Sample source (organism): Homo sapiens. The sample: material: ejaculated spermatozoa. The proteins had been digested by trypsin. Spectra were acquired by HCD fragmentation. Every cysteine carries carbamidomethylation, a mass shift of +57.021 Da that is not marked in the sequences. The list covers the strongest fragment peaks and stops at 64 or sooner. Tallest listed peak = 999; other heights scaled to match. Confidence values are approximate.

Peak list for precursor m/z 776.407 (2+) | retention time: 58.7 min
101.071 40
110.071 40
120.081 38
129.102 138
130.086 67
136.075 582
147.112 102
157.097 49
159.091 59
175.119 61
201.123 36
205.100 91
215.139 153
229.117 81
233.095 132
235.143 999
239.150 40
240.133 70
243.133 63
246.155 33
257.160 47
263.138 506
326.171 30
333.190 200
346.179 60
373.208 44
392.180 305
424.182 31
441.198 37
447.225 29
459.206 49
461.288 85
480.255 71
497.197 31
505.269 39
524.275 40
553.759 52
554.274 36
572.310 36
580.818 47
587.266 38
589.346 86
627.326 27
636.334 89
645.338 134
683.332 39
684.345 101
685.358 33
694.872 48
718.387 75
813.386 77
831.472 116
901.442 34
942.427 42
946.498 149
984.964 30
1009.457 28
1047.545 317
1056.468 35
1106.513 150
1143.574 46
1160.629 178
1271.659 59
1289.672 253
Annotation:
147.11 → y1+
333.19 → y2+
461.29 → y3+
589.35 → y4+
718.39 → y5+
831.47 → y6+
946.50 → y7+
1047.55 → y8+
524.28 → y8++
1160.63 → y9+
580.82 → y9++
1289.67 → y10+
645.34 → y10++
694.87 → y11++
263.14 → b2+
392.18 → b3+
505.27 → b4+
129.10 → y1-H2O+
130.09 → y1-NH3+
1271.66 → y10-H2O+
636.33 → y10-H2O++
235.14 → a2+
201.12 → int(VE-CO)
215.14 → int(LT)
229.12 → int(VE)
243.13 → int(EL)
257.16 → int(QK)
459.21 → int(ELTD)
101.07 → immonium Q
136.08 → immonium Y
159.09 → immonium W
Proposed peptide: YVELTDLEQKWK
Probability correct: 0.99
Formula: C72H110N16O22
Calculated monoisotopic mass: 1550.7981 Da
Bonds covered: 11 of 11
Protein match: Ropporin-1-like protein (ROPN1L, Q96C74)
Species: Homo sapiens
Observed mass: 1550.799 Da
Probable second peptide in the scan: TMLTPGPGDYFPEK/2 at m/z 776.87, with b2+ 233.10, b3+ 346.18, y3+ 373.21, b4+ 447.23, y9+ 1009.46, y10+ 1106.51